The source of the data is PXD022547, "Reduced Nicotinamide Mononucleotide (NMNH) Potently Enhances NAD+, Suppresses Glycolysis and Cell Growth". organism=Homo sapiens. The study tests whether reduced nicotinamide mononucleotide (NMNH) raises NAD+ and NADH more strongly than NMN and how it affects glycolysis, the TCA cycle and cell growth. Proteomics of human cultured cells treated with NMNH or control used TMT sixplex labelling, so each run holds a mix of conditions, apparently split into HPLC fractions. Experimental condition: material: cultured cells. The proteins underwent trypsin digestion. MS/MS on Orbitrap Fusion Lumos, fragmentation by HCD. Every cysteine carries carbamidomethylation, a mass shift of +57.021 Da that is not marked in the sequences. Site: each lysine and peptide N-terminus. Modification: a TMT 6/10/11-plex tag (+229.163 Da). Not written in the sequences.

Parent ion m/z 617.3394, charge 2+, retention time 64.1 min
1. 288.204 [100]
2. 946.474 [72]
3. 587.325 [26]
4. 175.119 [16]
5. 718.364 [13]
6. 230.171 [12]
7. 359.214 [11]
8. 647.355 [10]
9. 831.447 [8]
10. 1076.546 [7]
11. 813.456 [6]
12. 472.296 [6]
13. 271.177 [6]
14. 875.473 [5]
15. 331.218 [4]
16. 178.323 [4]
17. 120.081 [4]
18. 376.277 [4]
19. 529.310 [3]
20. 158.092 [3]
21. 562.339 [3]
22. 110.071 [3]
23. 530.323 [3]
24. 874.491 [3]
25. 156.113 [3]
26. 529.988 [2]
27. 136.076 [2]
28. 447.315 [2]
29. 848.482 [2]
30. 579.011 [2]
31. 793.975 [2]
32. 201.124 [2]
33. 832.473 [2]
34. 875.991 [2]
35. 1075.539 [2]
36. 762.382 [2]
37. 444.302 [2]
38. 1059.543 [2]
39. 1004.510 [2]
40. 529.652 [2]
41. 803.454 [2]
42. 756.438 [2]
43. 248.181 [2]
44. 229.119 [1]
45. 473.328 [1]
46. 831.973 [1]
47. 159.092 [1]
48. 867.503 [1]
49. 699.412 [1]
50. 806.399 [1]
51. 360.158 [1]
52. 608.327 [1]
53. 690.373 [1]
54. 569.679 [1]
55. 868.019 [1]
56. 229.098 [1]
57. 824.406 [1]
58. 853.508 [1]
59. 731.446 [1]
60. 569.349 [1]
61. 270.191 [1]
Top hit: EIDMLDIR [moderate, 70%]; or ELDMLDIR [very low, 25%]
Precursor neutral mass: 1232.664 Da
Peak labels (top candidate):
m/z 158.092: y1-NH3
m/z 175.119: y1
m/z 201.124: int ID-CO
m/z 229.119: int ID
m/z 230.171: intact tag
m/z 270.191: y2-H2O
m/z 271.177: y2-NH3
m/z 288.204: y2
m/z 331.218: a1
m/z 359.214: b1
m/z 360.158: int IDM
m/z 444.302: a2
m/z 472.296: b2
m/z 587.325: b3
m/z 608.327: parent-H2O++
m/z 647.355: y5
m/z 690.373: a4
m/z 718.364: b4
m/z 762.382: y6
m/z 803.454: a5
m/z 831.447: b5
m/z 875.473: y7
m/z 946.474: b6